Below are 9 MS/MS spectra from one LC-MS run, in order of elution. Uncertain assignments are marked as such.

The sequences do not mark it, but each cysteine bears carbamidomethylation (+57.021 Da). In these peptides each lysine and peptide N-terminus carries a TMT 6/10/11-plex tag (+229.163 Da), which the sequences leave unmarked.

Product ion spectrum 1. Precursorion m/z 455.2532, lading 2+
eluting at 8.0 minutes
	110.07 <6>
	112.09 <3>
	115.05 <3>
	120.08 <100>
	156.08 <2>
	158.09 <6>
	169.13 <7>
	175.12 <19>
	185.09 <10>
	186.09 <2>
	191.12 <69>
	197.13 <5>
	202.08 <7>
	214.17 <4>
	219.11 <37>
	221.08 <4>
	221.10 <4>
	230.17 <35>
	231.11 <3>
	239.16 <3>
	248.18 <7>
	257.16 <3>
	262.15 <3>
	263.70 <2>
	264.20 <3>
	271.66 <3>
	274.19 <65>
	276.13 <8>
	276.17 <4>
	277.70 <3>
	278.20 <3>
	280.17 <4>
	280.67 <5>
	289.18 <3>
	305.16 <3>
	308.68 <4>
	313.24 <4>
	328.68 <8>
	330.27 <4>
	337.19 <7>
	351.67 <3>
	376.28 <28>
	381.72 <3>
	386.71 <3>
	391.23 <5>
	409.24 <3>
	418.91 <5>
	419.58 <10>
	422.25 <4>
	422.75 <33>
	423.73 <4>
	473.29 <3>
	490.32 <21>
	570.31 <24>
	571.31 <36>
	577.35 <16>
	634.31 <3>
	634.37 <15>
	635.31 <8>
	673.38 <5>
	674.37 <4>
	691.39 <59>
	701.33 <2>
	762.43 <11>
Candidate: no peptide assigned

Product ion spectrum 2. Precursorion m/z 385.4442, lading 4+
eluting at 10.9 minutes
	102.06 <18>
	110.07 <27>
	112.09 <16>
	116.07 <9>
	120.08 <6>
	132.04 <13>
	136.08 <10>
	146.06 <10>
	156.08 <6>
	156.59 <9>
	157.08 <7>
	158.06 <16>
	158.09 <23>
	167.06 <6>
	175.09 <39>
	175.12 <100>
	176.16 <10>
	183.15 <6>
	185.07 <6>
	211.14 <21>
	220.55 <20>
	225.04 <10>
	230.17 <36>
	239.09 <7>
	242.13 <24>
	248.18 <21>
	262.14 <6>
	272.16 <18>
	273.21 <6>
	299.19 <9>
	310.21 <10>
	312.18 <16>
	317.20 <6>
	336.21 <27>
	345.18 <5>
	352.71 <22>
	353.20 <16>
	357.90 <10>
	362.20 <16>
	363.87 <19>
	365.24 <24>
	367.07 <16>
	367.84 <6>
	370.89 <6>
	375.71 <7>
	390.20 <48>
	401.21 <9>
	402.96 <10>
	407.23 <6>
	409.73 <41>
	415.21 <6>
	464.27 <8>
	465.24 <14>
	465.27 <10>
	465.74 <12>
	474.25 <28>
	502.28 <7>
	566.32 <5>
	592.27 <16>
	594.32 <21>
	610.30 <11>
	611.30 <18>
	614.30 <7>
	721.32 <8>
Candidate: unidentified

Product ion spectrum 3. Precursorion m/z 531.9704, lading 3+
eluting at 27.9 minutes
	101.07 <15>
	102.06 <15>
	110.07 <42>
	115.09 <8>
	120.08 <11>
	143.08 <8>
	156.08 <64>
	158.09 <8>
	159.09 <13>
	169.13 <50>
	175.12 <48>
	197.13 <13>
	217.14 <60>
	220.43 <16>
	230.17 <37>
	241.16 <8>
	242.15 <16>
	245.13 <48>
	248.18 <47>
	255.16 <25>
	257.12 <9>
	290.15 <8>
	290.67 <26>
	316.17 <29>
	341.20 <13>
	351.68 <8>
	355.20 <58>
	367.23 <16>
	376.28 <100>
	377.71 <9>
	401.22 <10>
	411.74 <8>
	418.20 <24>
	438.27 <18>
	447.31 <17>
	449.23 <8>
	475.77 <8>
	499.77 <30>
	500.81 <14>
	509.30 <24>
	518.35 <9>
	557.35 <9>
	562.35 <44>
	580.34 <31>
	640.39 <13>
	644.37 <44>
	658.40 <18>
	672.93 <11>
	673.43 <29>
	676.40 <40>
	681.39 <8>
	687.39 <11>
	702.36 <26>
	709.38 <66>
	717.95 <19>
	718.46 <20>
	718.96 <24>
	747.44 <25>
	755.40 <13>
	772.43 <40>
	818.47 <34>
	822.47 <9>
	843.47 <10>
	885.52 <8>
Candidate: ESQIEIM(+15.99)AAK (prob. 0.30) / HATRHVGGAFRR (prob. 0.05)
Different peptides fit this precursor.
Fragment assignments for the first candidate: 101.07 [Q immonium], 102.06 [E immonium], 230.17 [whole tag], 376.28 [y1+], 447.31 [y2+], 518.35 [y3+], 687.39 [b4+]

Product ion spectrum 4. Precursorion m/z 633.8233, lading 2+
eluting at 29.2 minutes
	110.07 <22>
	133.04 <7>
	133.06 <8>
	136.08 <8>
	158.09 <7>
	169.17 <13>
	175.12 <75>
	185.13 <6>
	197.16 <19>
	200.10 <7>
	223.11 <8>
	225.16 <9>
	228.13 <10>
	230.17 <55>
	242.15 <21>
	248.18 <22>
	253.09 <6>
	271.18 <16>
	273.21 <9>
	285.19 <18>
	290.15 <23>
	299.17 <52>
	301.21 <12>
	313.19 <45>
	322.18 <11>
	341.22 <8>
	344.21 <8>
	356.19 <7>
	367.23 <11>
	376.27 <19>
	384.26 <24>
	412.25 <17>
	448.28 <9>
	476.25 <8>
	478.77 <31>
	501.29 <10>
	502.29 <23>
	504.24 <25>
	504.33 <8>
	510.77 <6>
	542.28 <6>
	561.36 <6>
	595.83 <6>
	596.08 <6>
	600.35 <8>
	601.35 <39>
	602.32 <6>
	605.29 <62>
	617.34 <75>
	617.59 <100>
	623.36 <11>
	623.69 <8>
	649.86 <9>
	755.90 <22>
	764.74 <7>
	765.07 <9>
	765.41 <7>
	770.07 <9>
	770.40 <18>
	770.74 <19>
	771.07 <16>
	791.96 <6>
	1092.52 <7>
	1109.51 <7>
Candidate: MESMGIVDR (prob. 0.45)
Fragment assignments: 158.09 [y1-NH3+], 175.12 [y1+], 230.17 [whole tag], 290.15 [y2+], 502.29 [y4+], 1092.52 [b8+]

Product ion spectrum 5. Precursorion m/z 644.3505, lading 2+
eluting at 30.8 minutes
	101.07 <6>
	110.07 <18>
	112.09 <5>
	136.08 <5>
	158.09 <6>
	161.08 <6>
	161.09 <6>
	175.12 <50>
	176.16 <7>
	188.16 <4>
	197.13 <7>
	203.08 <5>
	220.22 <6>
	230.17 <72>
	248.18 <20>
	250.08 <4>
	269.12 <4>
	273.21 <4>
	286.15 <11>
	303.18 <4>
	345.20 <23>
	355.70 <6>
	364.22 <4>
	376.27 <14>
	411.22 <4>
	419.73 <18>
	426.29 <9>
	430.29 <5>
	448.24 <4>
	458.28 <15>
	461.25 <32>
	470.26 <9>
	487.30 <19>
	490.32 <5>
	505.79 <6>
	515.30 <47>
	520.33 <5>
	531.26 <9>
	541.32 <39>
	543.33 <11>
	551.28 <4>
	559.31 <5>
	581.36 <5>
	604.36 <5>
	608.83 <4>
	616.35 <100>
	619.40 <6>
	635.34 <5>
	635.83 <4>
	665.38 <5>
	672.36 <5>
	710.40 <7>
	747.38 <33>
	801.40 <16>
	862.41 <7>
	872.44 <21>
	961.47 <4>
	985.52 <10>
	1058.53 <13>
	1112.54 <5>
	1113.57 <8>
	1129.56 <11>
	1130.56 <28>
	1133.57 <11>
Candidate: unknown

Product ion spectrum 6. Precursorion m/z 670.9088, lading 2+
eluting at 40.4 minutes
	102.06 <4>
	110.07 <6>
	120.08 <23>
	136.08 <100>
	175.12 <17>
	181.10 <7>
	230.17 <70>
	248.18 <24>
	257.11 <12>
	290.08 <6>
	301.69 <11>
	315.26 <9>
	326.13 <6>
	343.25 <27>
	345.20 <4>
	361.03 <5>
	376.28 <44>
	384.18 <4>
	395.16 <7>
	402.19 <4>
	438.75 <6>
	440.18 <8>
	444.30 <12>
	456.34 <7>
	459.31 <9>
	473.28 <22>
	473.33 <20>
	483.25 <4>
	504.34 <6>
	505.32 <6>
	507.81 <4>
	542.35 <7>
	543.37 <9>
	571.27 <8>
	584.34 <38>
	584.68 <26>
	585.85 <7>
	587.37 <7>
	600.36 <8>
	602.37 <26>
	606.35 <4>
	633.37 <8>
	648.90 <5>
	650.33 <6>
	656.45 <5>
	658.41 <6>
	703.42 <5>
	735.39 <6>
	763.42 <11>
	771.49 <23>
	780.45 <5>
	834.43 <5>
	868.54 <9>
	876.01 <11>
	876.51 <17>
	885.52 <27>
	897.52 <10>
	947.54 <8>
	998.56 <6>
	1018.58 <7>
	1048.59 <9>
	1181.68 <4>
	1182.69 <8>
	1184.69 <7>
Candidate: LTPVLDAVQR (prob. 0.60)
Fragment assignments: 175.12 [y1+], 230.17 [whole tag], 315.26 [a1+], 343.25 [b1+], 444.30 [b2+], 473.28 [y4+], 868.54 [b6+], 897.52 [y8+], 998.56 [y9+]

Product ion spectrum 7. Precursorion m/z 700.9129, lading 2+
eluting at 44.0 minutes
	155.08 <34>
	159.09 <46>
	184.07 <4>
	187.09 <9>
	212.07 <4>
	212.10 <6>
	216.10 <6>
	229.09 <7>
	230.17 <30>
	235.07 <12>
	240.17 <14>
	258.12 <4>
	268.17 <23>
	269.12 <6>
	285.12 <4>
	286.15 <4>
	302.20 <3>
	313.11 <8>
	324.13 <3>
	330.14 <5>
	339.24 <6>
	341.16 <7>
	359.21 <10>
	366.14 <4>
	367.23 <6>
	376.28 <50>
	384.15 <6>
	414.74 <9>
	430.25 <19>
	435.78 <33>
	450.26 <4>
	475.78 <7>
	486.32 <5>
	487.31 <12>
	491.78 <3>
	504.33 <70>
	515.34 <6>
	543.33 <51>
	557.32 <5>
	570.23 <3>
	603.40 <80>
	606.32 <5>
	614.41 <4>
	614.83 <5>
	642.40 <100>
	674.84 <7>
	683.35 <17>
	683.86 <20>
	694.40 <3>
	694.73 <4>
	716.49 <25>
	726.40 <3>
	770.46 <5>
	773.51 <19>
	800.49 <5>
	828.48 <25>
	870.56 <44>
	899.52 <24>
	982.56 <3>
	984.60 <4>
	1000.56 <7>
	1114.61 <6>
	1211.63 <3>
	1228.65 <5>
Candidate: none found
Several fragments fit a peptide of similar m/z: EAIVWATNNPGIVQK (3+), giving 376.28 [y1+], 430.25 [b2+], 504.33 [y2+], 543.33 [b3+], 603.40 [y3+], 642.40 [b4+], 716.49 [y4+], 773.51 [y5+], 828.48 [b5+], 870.56 [y6+], 899.52 [b6+], 984.60 [y7+], 1000.56 [b7+], 1114.61 [b8+], 1228.65 [b9+]

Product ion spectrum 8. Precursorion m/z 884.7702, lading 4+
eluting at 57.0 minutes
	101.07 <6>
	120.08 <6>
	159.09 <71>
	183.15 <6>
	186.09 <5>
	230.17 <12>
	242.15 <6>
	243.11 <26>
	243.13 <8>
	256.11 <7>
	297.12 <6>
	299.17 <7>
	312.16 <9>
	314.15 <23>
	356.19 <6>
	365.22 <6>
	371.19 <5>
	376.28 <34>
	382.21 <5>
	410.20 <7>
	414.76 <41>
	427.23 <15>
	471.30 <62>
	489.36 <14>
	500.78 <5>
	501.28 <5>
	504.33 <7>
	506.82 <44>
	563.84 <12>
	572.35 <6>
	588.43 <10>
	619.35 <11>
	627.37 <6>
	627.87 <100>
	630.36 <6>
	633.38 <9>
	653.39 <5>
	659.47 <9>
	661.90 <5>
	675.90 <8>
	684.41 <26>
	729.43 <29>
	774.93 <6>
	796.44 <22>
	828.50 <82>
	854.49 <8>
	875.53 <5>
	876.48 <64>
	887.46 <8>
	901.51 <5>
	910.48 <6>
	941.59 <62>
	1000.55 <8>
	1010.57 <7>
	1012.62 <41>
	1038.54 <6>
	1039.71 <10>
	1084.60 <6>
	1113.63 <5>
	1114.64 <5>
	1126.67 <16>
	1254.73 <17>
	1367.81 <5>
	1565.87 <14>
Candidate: GNAGFETSQIKPIAFFQTTPIGLAVLK (prob. 0.90)
Fragment assignments: 101.07 [Q immonium], 120.08 [F immonium], 230.17 [whole tag], 376.28 [y1+], 489.36 [y2+], 588.43 [y3+], 659.47 [y4+], 796.44 [b11++], 901.51 [b13++], 1010.57 [b15++], 1039.71 [y8+]
Probable second peptide in the scan: AEEISQIIEEQIQNYEQK (3+), giving 504.33 [y2+], 633.38 [y3+], 887.46 [b6+], 910.48 [y5+], 1000.55 [b7+], 1038.54 [y6+], 1113.63 [b8+]

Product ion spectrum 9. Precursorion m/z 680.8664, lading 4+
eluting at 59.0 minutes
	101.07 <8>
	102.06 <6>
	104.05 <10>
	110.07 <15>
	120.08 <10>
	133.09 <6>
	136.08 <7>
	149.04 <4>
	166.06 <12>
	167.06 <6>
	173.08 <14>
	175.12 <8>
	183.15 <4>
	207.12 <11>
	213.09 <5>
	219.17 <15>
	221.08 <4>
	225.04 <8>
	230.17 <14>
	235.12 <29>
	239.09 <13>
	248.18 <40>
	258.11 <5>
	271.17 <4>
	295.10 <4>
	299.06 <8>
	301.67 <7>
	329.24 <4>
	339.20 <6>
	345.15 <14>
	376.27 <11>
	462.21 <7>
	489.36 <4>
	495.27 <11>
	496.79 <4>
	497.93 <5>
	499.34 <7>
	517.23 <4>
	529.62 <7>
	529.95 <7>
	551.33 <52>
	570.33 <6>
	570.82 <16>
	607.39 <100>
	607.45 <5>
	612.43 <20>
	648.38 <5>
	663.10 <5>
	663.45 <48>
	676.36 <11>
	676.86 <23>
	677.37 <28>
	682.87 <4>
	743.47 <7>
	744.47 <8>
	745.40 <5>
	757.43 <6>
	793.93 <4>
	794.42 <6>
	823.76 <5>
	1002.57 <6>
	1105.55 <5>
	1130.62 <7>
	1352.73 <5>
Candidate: unidentified

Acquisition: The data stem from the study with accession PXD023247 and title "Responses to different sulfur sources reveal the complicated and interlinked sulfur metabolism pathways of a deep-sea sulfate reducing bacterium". Species sampled: Oceanidesulfovibrio marinus. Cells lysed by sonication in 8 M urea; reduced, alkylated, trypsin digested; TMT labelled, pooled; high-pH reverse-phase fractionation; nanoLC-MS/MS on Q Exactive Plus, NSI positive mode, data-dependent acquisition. Experimental condition: run type: fraction series; strain: CS1; material: cells. Proteins were digested with trypsin. Tandem mass spectra were obtained on Q Exactive Plus by means of HCD fragmentation.